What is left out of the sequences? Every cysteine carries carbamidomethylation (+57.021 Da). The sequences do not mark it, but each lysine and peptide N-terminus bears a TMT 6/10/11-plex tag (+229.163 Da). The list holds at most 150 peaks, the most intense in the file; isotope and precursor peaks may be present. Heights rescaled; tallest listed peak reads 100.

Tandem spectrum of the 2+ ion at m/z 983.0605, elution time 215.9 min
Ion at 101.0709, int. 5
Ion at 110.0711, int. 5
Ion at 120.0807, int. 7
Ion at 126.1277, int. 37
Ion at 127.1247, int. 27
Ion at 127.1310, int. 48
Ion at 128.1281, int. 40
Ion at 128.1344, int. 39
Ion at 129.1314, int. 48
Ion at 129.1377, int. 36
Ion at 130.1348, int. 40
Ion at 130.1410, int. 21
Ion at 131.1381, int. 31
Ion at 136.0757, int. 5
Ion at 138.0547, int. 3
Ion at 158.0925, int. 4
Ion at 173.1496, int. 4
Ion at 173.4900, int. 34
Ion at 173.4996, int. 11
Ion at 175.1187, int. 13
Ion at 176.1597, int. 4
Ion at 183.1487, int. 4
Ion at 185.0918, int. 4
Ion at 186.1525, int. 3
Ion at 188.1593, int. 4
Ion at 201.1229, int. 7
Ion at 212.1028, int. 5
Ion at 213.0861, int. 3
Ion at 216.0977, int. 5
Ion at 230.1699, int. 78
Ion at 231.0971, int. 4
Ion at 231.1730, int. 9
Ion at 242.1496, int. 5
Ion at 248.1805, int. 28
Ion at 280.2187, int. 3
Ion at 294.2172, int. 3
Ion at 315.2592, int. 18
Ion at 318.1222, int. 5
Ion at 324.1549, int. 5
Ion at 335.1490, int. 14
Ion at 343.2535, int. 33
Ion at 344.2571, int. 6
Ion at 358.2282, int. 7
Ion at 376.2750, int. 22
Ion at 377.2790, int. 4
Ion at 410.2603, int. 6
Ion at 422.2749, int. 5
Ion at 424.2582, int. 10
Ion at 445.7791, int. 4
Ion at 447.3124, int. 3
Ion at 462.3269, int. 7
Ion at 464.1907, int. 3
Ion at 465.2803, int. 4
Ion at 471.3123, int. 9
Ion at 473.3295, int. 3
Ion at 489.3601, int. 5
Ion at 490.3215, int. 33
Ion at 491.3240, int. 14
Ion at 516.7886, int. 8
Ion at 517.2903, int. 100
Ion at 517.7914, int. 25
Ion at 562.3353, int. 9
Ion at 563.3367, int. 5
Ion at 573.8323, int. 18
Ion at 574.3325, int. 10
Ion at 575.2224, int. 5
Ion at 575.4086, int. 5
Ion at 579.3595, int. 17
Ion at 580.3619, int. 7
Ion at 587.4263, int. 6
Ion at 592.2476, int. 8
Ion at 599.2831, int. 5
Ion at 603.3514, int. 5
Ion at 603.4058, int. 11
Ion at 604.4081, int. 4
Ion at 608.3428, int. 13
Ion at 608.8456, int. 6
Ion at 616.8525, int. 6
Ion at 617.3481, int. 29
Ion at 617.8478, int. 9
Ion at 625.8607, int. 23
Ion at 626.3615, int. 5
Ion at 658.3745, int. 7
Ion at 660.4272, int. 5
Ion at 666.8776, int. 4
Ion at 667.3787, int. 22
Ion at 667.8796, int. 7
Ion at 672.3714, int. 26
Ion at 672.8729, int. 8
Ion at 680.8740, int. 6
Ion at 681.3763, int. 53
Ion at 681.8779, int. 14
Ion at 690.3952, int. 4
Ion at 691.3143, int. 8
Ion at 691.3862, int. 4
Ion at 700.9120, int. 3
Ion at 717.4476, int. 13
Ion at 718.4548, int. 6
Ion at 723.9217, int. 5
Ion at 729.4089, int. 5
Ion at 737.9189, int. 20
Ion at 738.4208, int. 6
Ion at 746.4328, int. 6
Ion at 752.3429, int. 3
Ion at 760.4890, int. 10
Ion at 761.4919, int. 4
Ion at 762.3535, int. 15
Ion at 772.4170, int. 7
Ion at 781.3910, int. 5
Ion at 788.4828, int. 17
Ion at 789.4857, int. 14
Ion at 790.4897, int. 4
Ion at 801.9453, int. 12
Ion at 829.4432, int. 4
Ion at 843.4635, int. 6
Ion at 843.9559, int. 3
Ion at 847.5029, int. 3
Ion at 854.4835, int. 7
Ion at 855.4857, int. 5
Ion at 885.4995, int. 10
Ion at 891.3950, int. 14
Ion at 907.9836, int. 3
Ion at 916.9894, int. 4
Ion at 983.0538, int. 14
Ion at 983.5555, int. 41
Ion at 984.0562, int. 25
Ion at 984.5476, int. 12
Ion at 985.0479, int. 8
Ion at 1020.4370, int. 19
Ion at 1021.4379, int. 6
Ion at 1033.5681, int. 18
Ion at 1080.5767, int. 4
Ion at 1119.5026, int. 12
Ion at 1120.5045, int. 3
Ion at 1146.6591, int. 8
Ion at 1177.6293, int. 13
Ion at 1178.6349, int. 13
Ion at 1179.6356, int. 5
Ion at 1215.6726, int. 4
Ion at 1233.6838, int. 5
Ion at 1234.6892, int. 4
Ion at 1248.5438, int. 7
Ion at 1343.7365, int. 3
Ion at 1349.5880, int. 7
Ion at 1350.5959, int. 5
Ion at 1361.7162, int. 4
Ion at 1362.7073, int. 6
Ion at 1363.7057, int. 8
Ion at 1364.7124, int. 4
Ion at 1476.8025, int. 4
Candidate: LFIGGAPPEFQPPPLR - 99%
Mods: only the fixed ones; Elemental formula: C92[13C]4H146N21[15N]O22; Theoretical neutral mass: 1964.1087 Da; Precursor error: -1.1 ppm; Measured neutral mass: 1964.106 Da
Explained peaks: y(1) (175.1187); y(5) (579.3595); y(7) (854.4835); y(9) (1080.5767); y(10) (1177.6293); y(13) (1362.7073); b(1) (343.2535); b(2) (490.3215); b(3) (603.4058); b(4) (660.4272); b(5) (717.4476); b(6) (788.4828); y(1)-NH3 (158.0925); y(4)-NH3 (465.2803); y(5)-NH3 (562.3353); y(6)-NH3 (690.3952); a(1) (315.2592); a(2) (462.3269); a(3) (575.4086); a(6) (760.4890); parent++ (983.0538); int(PPE) (324.1549); int(PPEFQ) (599.2831); imm(Q) (101.0709); imm(F) (120.0807); cleaved tag (230.1699); reporter ion (126.1277); reporter ion (127.1247); reporter ion (127.1310); reporter ion (128.1281); reporter ion (128.1344); reporter ion (129.1314); reporter ion (129.1377); reporter ion (130.1348); reporter ion (130.1410); reporter ion (131.1381); cleaved tag 13C (231.1730); b(1) 13C (344.2571); b(2) 13C (491.3240); y(5)-NH3 13C (563.3367); y(5) 13C (580.3619); b(3) 13C (604.4081); b(5) 13C (718.4548); a(6) 13C (761.4919); b(6) 13C (789.4857); b(6) 13C2 (790.4897); y(7) 13C (855.4857); y(10) 13C (1178.6349); y(10) 13C2 (1179.6356); y(13) 13C (1363.7057); y(13) 13C2 (1364.7124)

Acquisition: Source species: Sus scrofa domesticus. Conditions of this sample: strain: Large White; material: myocardial tissue. The proteins underwent trypsin digestion. MS2 spectra: HCD, acquired on Orbitrap Fusion.